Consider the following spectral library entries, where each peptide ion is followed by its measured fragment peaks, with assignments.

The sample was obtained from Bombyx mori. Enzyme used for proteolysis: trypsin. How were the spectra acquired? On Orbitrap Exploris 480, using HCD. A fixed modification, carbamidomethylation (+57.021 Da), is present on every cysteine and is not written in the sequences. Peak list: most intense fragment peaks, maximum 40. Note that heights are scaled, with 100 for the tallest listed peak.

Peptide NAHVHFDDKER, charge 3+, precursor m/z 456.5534
147.113,16
158.092,22 "a2"
166.061,16
175.119,100 "y1"
185.165,22
209.103,9
209.141,14
223.156,7
237.135,19
251.151,23
253.093,33
255.146,8
272.172,12
277.151,7
290.146,33
304.162,12 "y2"
350.220,11
356.185,7
358.159,7
432.255,16 "y3"
453.212,18
454.212,30
466.246,9
473.723,8 "y7++"
547.283,22 "y4"
551.215,13
552.229,9
554.296,7
560.216,7
568.247,14
571.305,8
650.252,7
662.313,31 "y5"
666.276,10
682.314,9
683.325,11
685.312,12
809.379,12 "y6"
946.444,9 "y7"
964.348,8
Confidence: high

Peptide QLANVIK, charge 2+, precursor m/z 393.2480
84.045,21 "immonium Q-NH3"
84.081,31 "immonium K-NH3"
86.097,100 "immonium L/I"
101.071,12 "a1"
102.055,8
110.071,21
120.081,20
126.055,7
129.066,7
129.102,42 "y1-H2O"
130.087,37 "y1-NH3"
136.076,27
141.066,8
144.066,7
147.113,61 "y1"
175.119,18
185.165,6
186.088,17 "int. AN"
186.122,5 "int. NV-CO"
196.145,10
197.129,56
207.113,10
214.119,6 "int. NV"
214.156,12 "a2"
225.124,17 "b2-NH3"
243.134,7
260.197,28 "y2"
285.156,22 "int. ANV"
359.266,7 "y3"
365.182,6
384.243,19 "prec-H2O++"
409.220,32 "b4-H2O"
410.210,9
473.308,13 "y4"
480.293,16
508.289,36 "b5-H2O"
509.279,14
517.311,26
544.346,37 "y5"
621.376,6 "b6-H2O"
Confidence: high

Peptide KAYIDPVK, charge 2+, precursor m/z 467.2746
102.055,20
110.071,100
129.066,7
129.102,63 "y1-H2O"
130.086,17 "y1-NH3"
136.076,39 "immonium Y"
147.077,17
147.113,31 "y1"
157.061,13
158.092,7
169.134,11
175.072,14
175.119,40
197.128,9
209.103,18
209.140,14
228.098,9
237.135,12
271.177,7
288.203,9
343.235,39 "y3"
344.200,61
355.172,16
368.139,11
379.719,15
383.168,18
423.238,8
451.267,52
458.259,8 "y4"
504.289,9
550.336,87
574.292,7 "b5-NH3"
591.315,18 "b5"
617.384,6
643.341,10
687.396,39
732.405,7
734.410,15 "y6"
758.432,18
805.448,19 "y7"
Confidence: high

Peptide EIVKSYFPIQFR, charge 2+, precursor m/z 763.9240
157.134,4
159.092,7
171.113,7
175.119,15 "y1"
183.150,7
185.165,5
197.129,8
201.123,5
215.139,60 "a2"
225.124,8 "b2-H2O"
228.171,28 "int. VK"
229.118,5
243.134,48 "b2"
322.188,10 "y2"
339.204,4 "int. PIQ"
342.207,4 "b3"
485.235,5
485.739,5
539.322,6 "b5-H2O"
557.334,5 "b5"
593.325,11 "y9++"
599.315,4
642.359,22
660.384,46 "y5"
668.336,5
674.367,5
731.382,8
734.314,14
794.422,33
807.453,30 "y6"
889.457,5
890.456,5
969.480,4
970.514,40 "y7"
1018.493,6
1039.535,5 "y8-H2O"
1040.530,6 "y8-NH3"
1057.549,100 "y8"
1185.644,36 "y9"
1284.711,14 "y10"
Confidence: high

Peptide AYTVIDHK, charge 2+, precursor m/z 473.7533
101.071,12
102.055,11
110.071,50 "immonium H"
120.081,8
129.102,39 "y1-H2O"
130.087,17 "y1-NH3"
136.076,100 "immonium Y"
146.064,8
147.113,31 "y1"
156.077,8
157.133,7
173.128,29 "int. TV-CO"
175.119,33
178.086,8
185.129,7
185.165,6
201.123,13 "int. TV"
207.113,69 "a2"
235.108,16 "b2"
253.092,7 "int. DH"
266.163,10 "y2-H2O"
272.171,18
284.172,28 "y2"
299.144,6
322.187,17
336.179,6
394.245,8
399.200,10 "y3"
500.282,9
512.285,17 "y4"
574.281,8
611.355,11 "y5"
627.290,8
661.308,10
694.398,6
712.400,27 "y6"
732.342,11
734.372,6
739.387,10
747.377,11
Confidence: high